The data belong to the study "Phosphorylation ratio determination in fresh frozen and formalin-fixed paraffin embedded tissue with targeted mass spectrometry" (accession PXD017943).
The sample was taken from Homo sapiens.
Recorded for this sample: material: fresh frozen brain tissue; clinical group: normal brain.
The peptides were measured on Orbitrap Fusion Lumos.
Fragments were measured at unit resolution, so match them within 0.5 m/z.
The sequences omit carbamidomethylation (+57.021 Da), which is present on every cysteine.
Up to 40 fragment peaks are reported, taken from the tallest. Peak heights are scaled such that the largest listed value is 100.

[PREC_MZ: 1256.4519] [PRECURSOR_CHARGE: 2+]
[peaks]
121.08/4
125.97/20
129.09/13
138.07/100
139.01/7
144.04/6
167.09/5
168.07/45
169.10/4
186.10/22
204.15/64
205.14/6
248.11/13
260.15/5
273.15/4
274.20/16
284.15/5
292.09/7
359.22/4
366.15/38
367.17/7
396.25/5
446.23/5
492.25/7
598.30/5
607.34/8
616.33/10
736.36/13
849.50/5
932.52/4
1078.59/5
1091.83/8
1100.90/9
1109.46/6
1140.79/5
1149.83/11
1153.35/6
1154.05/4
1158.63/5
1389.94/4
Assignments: no ion series assigned
Candidate sequences: none found
Measured neutral mass: 2510.889 Da